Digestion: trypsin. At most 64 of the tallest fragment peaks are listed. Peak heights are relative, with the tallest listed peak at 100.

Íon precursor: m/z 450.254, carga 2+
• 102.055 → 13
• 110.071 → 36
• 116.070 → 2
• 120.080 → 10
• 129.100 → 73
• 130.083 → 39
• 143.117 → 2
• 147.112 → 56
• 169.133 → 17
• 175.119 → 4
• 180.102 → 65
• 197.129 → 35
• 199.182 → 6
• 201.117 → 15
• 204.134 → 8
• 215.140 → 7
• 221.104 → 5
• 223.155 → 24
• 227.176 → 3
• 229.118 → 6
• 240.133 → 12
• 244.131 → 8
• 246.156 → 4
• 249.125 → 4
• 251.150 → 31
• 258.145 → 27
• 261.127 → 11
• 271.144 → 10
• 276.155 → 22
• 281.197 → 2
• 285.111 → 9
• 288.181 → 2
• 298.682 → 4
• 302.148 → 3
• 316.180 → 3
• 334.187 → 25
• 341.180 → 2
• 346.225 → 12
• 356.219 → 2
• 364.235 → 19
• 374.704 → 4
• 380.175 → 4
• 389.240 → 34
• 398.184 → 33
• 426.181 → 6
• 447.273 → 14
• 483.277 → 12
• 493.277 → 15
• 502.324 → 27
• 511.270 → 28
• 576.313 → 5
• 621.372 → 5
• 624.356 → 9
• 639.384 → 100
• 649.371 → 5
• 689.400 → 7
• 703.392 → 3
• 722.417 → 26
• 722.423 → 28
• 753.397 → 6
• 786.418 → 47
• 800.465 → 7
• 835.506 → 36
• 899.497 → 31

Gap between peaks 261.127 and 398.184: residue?
Between the peaks lies a gap of 137.057, matching histidine (H), for which the residue mass is 137.059.

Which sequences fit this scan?
LM[Oxidation]HIIEK
Posterior probability: 0.99

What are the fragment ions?
* 147.112 = y1
* 276.155 = y2
* 389.240 = y3
* 502.324 = y4
* 639.384 = y5
* 786.418 = y6
* 261.127 = b2
* 398.184 = b3
* 511.270 = b4
* 624.356 = b5
* 753.397 = b6
* 258.145 = y2-H2O
* 621.372 = y5-H2O
* 722.423 = y6-CH4SO
* 197.129 = b2-CH4SO
* 334.187 = b3-CH4SO
* 380.175 = b3-H2O
* 447.273 = b4-CH4SO
* 689.400 = b6-CH4SO
* 483.277 = a4
* 899.497 = prec
* 356.219 = int. IIE
* 364.235 = int. HII
* 493.277 = int. HIIE
* 102.055 = imm E
* 110.071 = imm H

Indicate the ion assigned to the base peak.
The peak at m/z 639.384 is y5: the last 5 residues (HIIEK), charge 1+.